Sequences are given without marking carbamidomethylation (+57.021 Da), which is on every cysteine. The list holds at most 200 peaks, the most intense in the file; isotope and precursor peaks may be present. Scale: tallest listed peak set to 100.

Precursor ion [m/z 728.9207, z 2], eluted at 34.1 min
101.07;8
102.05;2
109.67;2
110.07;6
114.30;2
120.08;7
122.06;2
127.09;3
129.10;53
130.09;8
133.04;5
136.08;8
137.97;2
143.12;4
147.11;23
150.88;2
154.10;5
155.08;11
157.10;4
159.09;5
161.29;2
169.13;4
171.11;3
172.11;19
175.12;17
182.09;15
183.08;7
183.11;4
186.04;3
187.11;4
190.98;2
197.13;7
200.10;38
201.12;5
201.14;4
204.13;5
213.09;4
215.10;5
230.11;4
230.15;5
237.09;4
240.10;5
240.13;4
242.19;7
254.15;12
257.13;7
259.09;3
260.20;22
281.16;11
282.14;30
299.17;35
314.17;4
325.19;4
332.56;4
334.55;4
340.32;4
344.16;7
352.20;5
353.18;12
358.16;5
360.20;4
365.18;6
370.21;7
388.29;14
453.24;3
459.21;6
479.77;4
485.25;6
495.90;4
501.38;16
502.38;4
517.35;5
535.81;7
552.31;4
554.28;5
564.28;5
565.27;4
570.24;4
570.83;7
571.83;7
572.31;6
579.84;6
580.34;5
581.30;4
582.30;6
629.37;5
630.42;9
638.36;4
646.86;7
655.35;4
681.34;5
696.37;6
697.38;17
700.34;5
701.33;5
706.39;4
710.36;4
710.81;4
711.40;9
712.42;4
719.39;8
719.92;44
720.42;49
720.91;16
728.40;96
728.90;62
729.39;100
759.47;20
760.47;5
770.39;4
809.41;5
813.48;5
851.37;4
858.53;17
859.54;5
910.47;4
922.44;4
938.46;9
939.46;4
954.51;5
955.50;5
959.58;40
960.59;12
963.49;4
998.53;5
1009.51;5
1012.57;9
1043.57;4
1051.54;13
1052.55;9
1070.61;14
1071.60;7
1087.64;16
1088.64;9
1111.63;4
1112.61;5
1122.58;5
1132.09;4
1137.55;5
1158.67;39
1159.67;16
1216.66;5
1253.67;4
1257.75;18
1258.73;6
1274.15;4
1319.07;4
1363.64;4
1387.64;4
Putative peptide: QAVAQTVEELKLK
How sure: secure
Not ruled out: none
PTMs: none | Molecular formula: C64H113N17O21 | Mass error: -2.0 ppm | Intensity explained: 51% | Bond coverage: 11 of 12 | Residues the ladder does not order: Q1-A2
Ion assignments: 129.10 is y1-H2O, 720.42 is parent-NH3++, 719.92 is parent-H2O++, 959.58 is y8, 1158.67 is y10, 200.10 is b2, 299.17 is b3, 282.14 is b3-NH3, 147.11 is y1, 260.20 is y2, 759.47 is y6, 172.11 is a2, 1257.75 is y11, 858.53 is y7, 1087.64 is y9, 1159.67 is y10 M+1, 501.38 is y4, 182.09 is b2-H2O, 1070.61 is y9-NH3, 388.29 is y3, 1051.54 is b10-H2O, 353.18 is b4-NH3, 281.16 is b3-H2O, 1052.55 is b10-H2O M+1, 938.46 is b9-H2O, 630.42 is y5, 1088.64 is y9 M+1, 130.09 is y1-NH3, 101.07 is a1, 370.21 is b4, 242.19 is y2-H2O, 535.81 is y9-NH3++, 183.08 is b2-NH3, 570.83 is y10-H2O++, 646.86 is b12-H2O++, 459.21 is internal-TVEE, 579.84 is y10++, 580.34 is y10++ M+1, 352.20 is b4-H2O, 358.16 is internal-VEE, 760.47 is y6 M+1, 629.37 is y11++, 201.12 is internal-TV, 809.41 is b8-H2O, 859.54 is y7 M+1, 230.11 is internal-QT, 502.38 is y4 M+1, 581.30 is b6-H2O, 939.46 is b9-H2O M+1, 143.12 is internal-AV-CO, 183.11 is internal-TV-H2O, 171.11 is internal-AV, 259.09 is internal-EE, 102.05 is E immonium

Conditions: Conditions of this sample: run type: standard. Ion dissociation was performed by HCD. No biological sample was used; the peptides were synthesised.